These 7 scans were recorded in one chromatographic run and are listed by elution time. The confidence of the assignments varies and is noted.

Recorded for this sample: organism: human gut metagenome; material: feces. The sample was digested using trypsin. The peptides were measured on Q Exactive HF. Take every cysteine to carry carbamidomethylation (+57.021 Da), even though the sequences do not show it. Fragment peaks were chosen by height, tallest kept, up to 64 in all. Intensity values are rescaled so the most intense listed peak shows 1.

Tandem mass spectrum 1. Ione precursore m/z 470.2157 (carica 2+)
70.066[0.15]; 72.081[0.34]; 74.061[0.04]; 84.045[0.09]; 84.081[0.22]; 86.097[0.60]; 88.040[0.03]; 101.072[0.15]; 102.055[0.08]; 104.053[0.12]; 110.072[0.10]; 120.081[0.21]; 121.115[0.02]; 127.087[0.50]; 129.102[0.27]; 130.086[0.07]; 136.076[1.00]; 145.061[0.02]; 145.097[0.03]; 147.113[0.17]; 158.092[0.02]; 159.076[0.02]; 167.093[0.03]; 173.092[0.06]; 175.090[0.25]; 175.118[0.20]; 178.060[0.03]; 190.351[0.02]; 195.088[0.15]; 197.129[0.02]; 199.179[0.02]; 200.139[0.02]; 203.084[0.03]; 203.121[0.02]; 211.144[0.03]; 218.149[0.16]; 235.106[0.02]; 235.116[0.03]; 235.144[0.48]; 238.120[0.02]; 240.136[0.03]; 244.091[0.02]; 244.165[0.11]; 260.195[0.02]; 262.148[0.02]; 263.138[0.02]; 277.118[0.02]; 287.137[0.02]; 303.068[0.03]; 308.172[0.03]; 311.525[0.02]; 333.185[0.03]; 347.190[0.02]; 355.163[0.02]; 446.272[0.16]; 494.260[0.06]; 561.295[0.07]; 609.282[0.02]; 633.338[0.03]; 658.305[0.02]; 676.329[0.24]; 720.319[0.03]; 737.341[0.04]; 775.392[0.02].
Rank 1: AMQDFEAK
Conf.: 95%
Assignments:
70.066[0.15] "none"; 72.081[0.34] "none"; 74.061[0.04] "none"; 84.045[0.09] "Imm-E-H2O"; 84.081[0.22] "Imm-K-NH3"; 86.097[0.60] "none"; 88.040[0.03] "Imm-D"; 101.072[0.15] "Imm-Q"; 102.055[0.08] "Imm-E"; 104.053[0.12] "Imm-M"; 110.072[0.10] "none"; 120.081[0.21] "Imm-F"; 121.115[0.02] "none"; 127.087[0.50] "none"; 129.102[0.27] "y1-H2O"; 130.086[0.07] "y1-NH3"; 136.076[1.00] "none"; 145.061[0.02] "none"; 145.097[0.03] "none"; 147.113[0.17] "y1"; 158.092[0.02] "none"; 159.076[0.02] "none"; 167.093[0.03] "none"; 173.092[0.06] "none"; 175.090[0.25] "a2"; 175.118[0.20] "none"; 178.060[0.03] "none"; 190.351[0.02] "none"; 195.088[0.15] "none"; 197.129[0.02] "none"; 199.179[0.02] "none"; 200.139[0.02] "y2-H2O"; 203.084[0.03] "b2"; 203.121[0.02] "none"; 211.144[0.03] "none"; 218.149[0.16] "y2"; 235.106[0.02] "none"; 235.116[0.03] "none"; 235.144[0.48] "none"; 238.120[0.02] "none"; 240.136[0.03] "none"; 244.091[0.02] "none"; 244.165[0.11] "none"; 260.195[0.02] "none"; 262.148[0.02] "none"; 263.138[0.02] "none"; 277.118[0.02] "none"; 287.137[0.02] "none"; 303.068[0.03] "none"; 308.172[0.03] "none"; 311.525[0.02] "none"; 333.185[0.03] "none"; 347.190[0.02] "y3"; 355.163[0.02] "none"; 446.272[0.16] "none"; 494.260[0.06] "y4"; 561.295[0.07] "none"; 609.282[0.02] "y5"; 633.338[0.03] "none"; 658.305[0.02] "none"; 676.329[0.24] "none"; 720.319[0.03] "y6-NH3"; 737.341[0.04] "y6"; 775.392[0.02] "none".

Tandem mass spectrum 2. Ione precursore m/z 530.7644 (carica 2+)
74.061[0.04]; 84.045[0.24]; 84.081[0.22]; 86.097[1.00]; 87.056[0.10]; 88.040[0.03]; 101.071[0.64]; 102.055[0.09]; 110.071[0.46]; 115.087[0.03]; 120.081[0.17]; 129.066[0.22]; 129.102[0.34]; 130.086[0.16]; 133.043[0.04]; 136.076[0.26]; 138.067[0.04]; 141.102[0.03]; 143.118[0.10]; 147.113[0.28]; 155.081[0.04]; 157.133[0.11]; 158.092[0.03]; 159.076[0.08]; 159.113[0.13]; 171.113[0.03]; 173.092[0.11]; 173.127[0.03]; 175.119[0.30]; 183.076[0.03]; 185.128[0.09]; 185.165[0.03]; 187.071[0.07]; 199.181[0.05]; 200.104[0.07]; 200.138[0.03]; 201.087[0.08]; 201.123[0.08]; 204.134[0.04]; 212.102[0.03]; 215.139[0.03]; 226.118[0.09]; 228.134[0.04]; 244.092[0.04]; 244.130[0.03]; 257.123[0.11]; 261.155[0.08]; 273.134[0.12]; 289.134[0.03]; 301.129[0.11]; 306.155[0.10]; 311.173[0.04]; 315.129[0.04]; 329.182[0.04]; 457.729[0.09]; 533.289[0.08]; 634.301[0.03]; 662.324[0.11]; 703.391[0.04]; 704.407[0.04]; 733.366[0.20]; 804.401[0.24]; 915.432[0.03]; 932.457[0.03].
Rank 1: GAQAAENIMR
Conf.: 98%
Assignments:
74.061[0.04] "none"; 84.045[0.24] "Imm-E-H2O"; 84.081[0.22] "none"; 86.097[1.00] "Imm-L/I"; 87.056[0.10] "Imm-N"; 88.040[0.03] "none"; 101.071[0.64] "a2"; 102.055[0.09] "Imm-E"; 110.071[0.46] "none"; 115.087[0.03] "none"; 120.081[0.17] "none"; 129.066[0.22] "b2"; 129.102[0.34] "none"; 130.086[0.16] "none"; 133.043[0.04] "none"; 136.076[0.26] "none"; 138.067[0.04] "none"; 141.102[0.03] "none"; 143.118[0.10] "none"; 147.113[0.28] "none"; 155.081[0.04] "none"; 157.133[0.11] "none"; 158.092[0.03] "y1-NH3"; 159.076[0.08] "none"; 159.113[0.13] "none"; 171.113[0.03] "none"; 173.092[0.11] "internal AE-CO"; 173.127[0.03] "none"; 175.119[0.30] "y1"; 183.076[0.03] "internal AE-H2O"; 185.128[0.09] "none"; 185.165[0.03] "none"; 187.071[0.07] "none"; 199.181[0.05] "none"; 200.104[0.07] "internal AQ"; 200.138[0.03] "internal NI-CO"; 201.087[0.08] "internal AE"; 201.123[0.08] "none"; 204.134[0.04] "none"; 212.102[0.03] "none"; 215.139[0.03] "none"; 226.118[0.09] "none"; 228.134[0.04] "internal NI"; 244.092[0.04] "internal EN"; 244.130[0.03] "none"; 257.123[0.11] "b3"; 261.155[0.08] "none"; 273.134[0.12] "none"; 289.134[0.03] "y2-NH3"; 301.129[0.11] "none"; 306.155[0.10] "y2"; 311.173[0.04] "none"; 315.129[0.04] "internal AEN"; 329.182[0.04] "none"; 457.729[0.09] "y8-H2O++"; 533.289[0.08] "y4"; 634.301[0.03] "none"; 662.324[0.11] "y5"; 703.391[0.04] "none"; 704.407[0.04] "none"; 733.366[0.20] "y6"; 804.401[0.24] "y7"; 915.432[0.03] "y8-NH3"; 932.457[0.03] "y8".

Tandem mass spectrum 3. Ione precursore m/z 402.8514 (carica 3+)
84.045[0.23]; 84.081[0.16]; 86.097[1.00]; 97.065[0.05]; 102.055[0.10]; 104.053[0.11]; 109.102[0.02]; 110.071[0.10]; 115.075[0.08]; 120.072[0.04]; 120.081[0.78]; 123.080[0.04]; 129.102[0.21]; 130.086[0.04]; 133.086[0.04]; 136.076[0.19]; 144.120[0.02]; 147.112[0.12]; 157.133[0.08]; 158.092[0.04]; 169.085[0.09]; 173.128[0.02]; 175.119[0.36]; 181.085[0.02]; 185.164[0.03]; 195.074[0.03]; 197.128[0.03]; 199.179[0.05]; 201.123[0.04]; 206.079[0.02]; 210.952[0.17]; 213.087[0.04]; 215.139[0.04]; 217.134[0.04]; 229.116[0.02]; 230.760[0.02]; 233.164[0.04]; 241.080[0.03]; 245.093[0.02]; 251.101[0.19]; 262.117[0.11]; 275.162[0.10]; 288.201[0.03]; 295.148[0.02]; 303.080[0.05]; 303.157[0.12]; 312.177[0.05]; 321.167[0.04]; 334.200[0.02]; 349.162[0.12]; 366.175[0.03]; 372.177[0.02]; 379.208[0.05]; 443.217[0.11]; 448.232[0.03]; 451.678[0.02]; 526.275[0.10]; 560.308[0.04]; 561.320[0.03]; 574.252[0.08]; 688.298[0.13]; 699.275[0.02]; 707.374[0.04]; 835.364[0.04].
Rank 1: EEIFNMMHR
Conf.: 95%
Assignments:
84.045[0.23] "Imm-E-H2O"; 84.081[0.16] "none"; 86.097[1.00] "Imm-L/I"; 97.065[0.05] "none"; 102.055[0.10] "a1"; 104.053[0.11] "Imm-M"; 109.102[0.02] "none"; 110.071[0.10] "Imm-H"; 115.075[0.08] "none"; 120.072[0.04] "none"; 120.081[0.78] "Imm-F"; 123.080[0.04] "none"; 129.102[0.21] "none"; 130.086[0.04] "none"; 133.086[0.04] "none"; 136.076[0.19] "none"; 144.120[0.02] "none"; 147.112[0.12] "none"; 157.133[0.08] "none"; 158.092[0.04] "y1-NH3"; 169.085[0.09] "none"; 173.128[0.02] "none"; 175.119[0.36] "y1"; 181.085[0.02] "none"; 185.164[0.03] "none"; 195.074[0.03] "none"; 197.128[0.03] "none"; 199.179[0.05] "none"; 201.123[0.04] "none"; 206.079[0.02] "none"; 210.952[0.17] "none"; 213.087[0.04] "none"; 215.139[0.04] "none"; 217.134[0.04] "none"; 229.116[0.02] "none"; 230.760[0.02] "none"; 233.164[0.04] "none"; 241.080[0.03] "b2-H2O"; 245.093[0.02] "none"; 251.101[0.19] "none"; 262.117[0.11] "internal FN"; 275.162[0.10] "none"; 288.201[0.03] "none"; 295.148[0.02] "y2-NH3"; 303.080[0.05] "none"; 303.157[0.12] "none"; 312.177[0.05] "y2"; 321.167[0.04] "none"; 334.200[0.02] "none"; 349.162[0.12] "none"; 366.175[0.03] "none"; 372.177[0.02] "b3"; 379.208[0.05] "none"; 443.217[0.11] "y3"; 448.232[0.03] "none"; 451.678[0.02] "none"; 526.275[0.10] "none"; 560.308[0.04] "none"; 561.320[0.03] "none"; 574.252[0.08] "y4"; 688.298[0.13] "y5"; 699.275[0.02] "none"; 707.374[0.04] "none"; 835.364[0.04] "y6".

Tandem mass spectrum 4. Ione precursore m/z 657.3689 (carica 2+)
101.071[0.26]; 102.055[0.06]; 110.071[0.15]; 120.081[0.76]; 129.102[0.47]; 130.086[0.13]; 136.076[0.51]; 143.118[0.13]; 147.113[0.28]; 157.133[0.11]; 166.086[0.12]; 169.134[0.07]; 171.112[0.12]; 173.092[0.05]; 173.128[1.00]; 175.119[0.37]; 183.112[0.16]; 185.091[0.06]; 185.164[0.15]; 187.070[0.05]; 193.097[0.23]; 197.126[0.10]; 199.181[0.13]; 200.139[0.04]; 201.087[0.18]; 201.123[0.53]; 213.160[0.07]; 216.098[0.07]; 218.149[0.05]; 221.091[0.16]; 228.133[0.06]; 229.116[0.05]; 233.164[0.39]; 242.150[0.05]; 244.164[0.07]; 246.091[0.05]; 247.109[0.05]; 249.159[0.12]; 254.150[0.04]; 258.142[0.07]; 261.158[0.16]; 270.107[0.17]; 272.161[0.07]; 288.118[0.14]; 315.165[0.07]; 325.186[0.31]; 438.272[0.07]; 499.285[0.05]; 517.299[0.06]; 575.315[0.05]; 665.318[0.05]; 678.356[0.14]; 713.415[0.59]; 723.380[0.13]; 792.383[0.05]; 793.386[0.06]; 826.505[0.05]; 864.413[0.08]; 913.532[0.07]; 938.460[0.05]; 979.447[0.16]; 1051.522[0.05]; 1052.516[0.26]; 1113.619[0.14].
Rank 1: unknown

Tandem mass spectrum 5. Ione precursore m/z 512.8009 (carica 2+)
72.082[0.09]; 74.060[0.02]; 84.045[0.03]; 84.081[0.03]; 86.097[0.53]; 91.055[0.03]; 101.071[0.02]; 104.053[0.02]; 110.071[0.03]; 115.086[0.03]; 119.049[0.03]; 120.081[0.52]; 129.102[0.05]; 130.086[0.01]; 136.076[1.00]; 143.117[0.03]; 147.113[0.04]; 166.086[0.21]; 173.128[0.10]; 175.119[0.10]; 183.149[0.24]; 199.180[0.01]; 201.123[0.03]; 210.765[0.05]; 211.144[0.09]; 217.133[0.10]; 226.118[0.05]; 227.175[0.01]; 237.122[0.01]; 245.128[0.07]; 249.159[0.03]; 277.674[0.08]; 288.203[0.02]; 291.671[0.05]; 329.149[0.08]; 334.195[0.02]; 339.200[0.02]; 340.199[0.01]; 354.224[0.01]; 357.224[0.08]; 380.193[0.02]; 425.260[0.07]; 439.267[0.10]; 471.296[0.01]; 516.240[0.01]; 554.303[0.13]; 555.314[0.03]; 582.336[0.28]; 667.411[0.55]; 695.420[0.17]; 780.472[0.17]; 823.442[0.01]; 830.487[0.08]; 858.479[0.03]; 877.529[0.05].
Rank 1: FPILHLER
Conf.: 90%
Assignments:
72.082[0.09] "none"; 74.060[0.02] "none"; 84.045[0.03] "Imm-E-H2O"; 84.081[0.03] "none"; 86.097[0.53] "Imm-L/I"; 91.055[0.03] "none"; 101.071[0.02] "none"; 104.053[0.02] "none"; 110.071[0.03] "Imm-H"; 115.086[0.03] "none"; 119.049[0.03] "none"; 120.081[0.52] "Imm-F"; 129.102[0.05] "none"; 130.086[0.01] "none"; 136.076[1.00] "none"; 143.117[0.03] "none"; 147.113[0.04] "none"; 166.086[0.21] "none"; 173.128[0.10] "none"; 175.119[0.10] "y1"; 183.149[0.24] "internal PI-CO"; 199.180[0.01] "internal IL-CO"; 201.123[0.03] "none"; 210.765[0.05] "none"; 211.144[0.09] "internal PI"; 217.133[0.10] "a2"; 226.118[0.05] "none"; 227.175[0.01] "internal IL"; 237.122[0.01] "none"; 245.128[0.07] "b2"; 249.159[0.03] "none"; 277.674[0.08] "none"; 288.203[0.02] "none"; 291.671[0.05] "none"; 329.149[0.08] "none"; 334.195[0.02] "y5++"; 339.200[0.02] "none"; 340.199[0.01] "b3-H2O"; 354.224[0.01] "none"; 357.224[0.08] "none"; 380.193[0.02] "internal HLE"; 425.260[0.07] "none"; 439.267[0.10] "y7++"; 471.296[0.01] "b4"; 516.240[0.01] "none"; 554.303[0.13] "y4"; 555.314[0.03] "y4 iso1"; 582.336[0.28] "none"; 667.411[0.55] "none"; 695.420[0.17] "none"; 780.472[0.17] "y6"; 823.442[0.01] "none"; 830.487[0.08] "none"; 858.479[0.03] "none"; 877.529[0.05] "y7".

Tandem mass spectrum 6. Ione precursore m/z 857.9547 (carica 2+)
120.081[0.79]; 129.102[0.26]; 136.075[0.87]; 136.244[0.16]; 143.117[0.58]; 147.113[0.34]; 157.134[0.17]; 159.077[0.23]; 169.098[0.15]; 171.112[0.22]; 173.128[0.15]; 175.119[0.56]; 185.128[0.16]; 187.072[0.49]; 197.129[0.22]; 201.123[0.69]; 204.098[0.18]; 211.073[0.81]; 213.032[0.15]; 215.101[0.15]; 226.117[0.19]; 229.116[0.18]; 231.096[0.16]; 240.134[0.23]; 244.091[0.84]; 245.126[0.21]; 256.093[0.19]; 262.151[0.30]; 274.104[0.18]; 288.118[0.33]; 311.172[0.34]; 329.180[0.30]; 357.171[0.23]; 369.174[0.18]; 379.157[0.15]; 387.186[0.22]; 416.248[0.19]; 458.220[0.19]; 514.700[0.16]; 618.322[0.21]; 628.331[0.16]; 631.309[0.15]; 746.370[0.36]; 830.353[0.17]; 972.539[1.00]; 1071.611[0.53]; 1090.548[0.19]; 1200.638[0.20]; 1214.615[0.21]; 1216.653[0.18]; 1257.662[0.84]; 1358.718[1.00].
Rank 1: M(ox)VPNGLDILKCPVSR
Conf.: 90%
Assignments:
120.081[0.79] "none"; 129.102[0.26] "none"; 136.075[0.87] "none"; 136.244[0.16] "none"; 143.117[0.58] "none"; 147.113[0.34] "none"; 157.134[0.17] "none"; 159.077[0.23] "none"; 169.098[0.15] "none"; 171.112[0.22] "none"; 173.128[0.15] "none"; 175.119[0.56] "y1"; 185.128[0.16] "none"; 187.072[0.49] "none"; 197.129[0.22] "none"; 201.123[0.69] "none"; 204.098[0.18] "none"; 211.073[0.81] "none"; 213.032[0.15] "none"; 215.101[0.15] "none"; 226.117[0.19] "none"; 229.116[0.18] "none"; 231.096[0.16] "none"; 240.134[0.23] "none"; 244.091[0.84] "none"; 245.126[0.21] "y2-NH3"; 256.093[0.19] "none"; 262.151[0.30] "y2"; 274.104[0.18] "none"; 288.118[0.33] "none"; 311.172[0.34] "internal VPN"; 329.180[0.30] "none"; 357.171[0.23] "none"; 369.174[0.18] "none"; 379.157[0.15] "none"; 387.186[0.22] "none"; 416.248[0.19] "none"; 458.220[0.19] "b4"; 514.700[0.16] "none"; 618.322[0.21] "y5"; 628.331[0.16] "b6"; 631.309[0.15] "none"; 746.370[0.36] "y6"; 830.353[0.17] "none"; 972.539[1.00] "y8"; 1071.611[0.53] "none"; 1090.548[0.19] "none"; 1200.638[0.20] "y10"; 1214.615[0.21] "none"; 1216.653[0.18] "none"; 1257.662[0.84] "b11"; 1358.718[1.00] "none".

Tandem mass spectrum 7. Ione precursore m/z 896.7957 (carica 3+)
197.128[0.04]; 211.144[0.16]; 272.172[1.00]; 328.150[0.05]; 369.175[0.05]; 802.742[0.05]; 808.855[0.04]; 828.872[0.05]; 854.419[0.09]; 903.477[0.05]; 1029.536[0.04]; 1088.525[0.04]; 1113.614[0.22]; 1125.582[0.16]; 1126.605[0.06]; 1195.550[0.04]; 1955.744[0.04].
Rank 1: no peptide assigned